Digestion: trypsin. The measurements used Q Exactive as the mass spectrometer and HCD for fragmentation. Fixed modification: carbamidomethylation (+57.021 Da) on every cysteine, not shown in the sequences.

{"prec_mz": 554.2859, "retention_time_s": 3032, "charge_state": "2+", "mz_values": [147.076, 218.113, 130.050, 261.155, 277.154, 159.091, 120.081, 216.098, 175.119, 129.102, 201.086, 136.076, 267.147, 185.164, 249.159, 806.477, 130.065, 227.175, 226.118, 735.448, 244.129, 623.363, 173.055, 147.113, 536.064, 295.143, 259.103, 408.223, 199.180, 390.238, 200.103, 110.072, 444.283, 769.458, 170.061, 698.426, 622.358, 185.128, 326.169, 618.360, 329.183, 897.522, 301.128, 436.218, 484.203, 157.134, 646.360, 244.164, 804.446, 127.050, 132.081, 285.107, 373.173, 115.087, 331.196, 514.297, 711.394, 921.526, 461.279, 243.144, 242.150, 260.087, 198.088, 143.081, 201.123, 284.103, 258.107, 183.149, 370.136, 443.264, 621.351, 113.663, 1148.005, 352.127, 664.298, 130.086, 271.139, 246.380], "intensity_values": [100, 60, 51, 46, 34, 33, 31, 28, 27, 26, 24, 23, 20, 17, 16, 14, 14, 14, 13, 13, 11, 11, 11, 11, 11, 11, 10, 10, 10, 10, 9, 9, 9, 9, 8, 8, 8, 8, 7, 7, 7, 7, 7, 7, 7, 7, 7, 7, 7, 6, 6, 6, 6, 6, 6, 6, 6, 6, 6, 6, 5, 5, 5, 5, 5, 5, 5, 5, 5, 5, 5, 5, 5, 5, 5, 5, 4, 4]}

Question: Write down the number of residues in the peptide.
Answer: Residue count: 10.

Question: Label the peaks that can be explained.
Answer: 130.050 [y1-NH3] | 136.076 [immonium Y] | 147.076 [y1] | 173.055 [b2] | 200.103 [y2-H2O] | 201.086 [y2-NH3] | 218.113 [y2] | 260.087 [b3] | 329.183 [int SQL] | 331.196 [y3] | 370.136 [b4-H2O] | 390.238 [int LYL] | 444.283 [y4] | 461.279 [int YLLA] | 484.203 [b5-NH3] | 664.298 [b6]

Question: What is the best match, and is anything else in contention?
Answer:
  GDSQLYLLAQ | 99%

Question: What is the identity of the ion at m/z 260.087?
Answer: m/z 260.087 is due to b3, that is, the first 3 residues (GDS), charge 1+.